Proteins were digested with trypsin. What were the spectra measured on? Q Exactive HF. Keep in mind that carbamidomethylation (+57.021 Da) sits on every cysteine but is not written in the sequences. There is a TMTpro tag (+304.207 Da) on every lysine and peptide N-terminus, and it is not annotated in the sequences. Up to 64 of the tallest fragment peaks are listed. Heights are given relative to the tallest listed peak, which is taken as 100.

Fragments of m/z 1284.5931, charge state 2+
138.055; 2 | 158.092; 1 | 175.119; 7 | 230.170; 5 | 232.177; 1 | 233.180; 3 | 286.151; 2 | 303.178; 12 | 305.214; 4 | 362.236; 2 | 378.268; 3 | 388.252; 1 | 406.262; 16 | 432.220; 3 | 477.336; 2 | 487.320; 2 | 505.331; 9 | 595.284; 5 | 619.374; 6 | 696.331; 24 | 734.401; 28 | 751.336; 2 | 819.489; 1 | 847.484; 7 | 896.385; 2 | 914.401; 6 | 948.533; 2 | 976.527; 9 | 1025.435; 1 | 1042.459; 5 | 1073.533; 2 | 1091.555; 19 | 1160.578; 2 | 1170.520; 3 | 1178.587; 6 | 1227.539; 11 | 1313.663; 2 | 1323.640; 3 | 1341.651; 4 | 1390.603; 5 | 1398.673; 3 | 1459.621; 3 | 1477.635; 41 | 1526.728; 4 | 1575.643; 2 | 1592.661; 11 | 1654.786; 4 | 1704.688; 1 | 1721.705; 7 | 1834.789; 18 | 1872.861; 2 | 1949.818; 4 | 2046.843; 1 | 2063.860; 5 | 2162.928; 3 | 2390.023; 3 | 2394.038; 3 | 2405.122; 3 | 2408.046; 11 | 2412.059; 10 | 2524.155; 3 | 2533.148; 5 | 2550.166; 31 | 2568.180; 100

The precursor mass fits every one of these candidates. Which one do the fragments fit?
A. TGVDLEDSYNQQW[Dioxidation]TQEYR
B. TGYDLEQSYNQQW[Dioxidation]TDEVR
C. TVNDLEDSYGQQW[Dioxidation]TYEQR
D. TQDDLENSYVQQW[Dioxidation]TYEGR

Answer: C

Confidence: 90%
Assigned peaks: 2568.180 = p, 1477.635 = y11, 734.401 = b4, 696.331 = y5, 1091.555 = b7, 1834.789 = y14, 406.262 = b1, 303.178 = y2, 1227.539 = y9, 1592.661 = y12, 976.527 = b6, 505.331 = b2, 847.484 = b5, 1721.705 = y13, 175.119 = y1, 914.401 = y6, 1178.587 = b8, 619.374 = b3, 1042.459 = y7, 595.284 = y4, 1390.603 = y10, 2063.860 = y16, 305.214 = whole tag, 1526.728 = b11, 1654.786 = b12, 1949.818 = y15, 1341.651 = b9, 1170.520 = y8, 432.220 = y3, 2162.928 = y17, 1459.621 = y11-H2O, 378.268 = a1, 1323.640 = b9-H2O, 1398.673 = b10, 286.151 = y2-NH3, 1872.861 = b13, 487.320 = b2-H2O, 477.336 = a2, 1575.643 = y12-NH3, 1160.578 = b8-H2O, 1313.663 = a9, 948.533 = a6, 896.385 = y6-H2O, 1025.435 = y7-NH3, 1704.688 = y13-NH3, 158.092 = y1-NH3, 819.489 = a5, 2046.843 = y16-NH3